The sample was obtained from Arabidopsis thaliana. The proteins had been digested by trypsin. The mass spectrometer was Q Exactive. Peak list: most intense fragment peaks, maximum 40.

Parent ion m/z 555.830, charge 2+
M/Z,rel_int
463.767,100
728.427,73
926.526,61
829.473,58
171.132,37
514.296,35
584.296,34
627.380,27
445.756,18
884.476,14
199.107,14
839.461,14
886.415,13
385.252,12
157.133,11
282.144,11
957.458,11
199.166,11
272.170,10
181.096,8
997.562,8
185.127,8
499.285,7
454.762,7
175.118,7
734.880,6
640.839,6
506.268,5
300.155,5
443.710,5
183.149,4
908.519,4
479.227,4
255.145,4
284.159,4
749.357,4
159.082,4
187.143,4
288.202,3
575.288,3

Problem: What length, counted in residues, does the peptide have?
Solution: The peptide is 10 residues long.

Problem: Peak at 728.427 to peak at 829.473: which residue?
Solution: A gap of 101.046 fits threonine (T), residue mass 101.048.

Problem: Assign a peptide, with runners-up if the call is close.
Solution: IAPTTIEIPR - almost certain

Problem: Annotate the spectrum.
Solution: 175.118 (y1), 272.170 (y2), 385.252 (y3), 514.296 (y4), 627.380 (y5), 728.427 (y6), 829.473 (y7), 926.526 (y8), 463.767 (y8 2+), 997.562 (y9), 499.285 (y9 2+), 185.127 (b2), 255.145 (y2-NH3), 908.519 (y8-H2O), 454.762 (y8-H2O 2+), 157.133 (a2), 181.096 (internal PT-H2O), 199.107 (internal PT), 282.144 (internal PTT-H2O), 300.155 (internal PTT)

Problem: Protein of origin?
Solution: Zinc finger CCCH domain-containing protein 19 (NERD, Q9SIV5), residues 1400 to 1409 (shared; other genes: 3).

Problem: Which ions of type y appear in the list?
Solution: y1, y2, y3, y4, y5, y6, y7, y8 and y9.

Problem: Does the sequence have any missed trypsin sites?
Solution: Zero.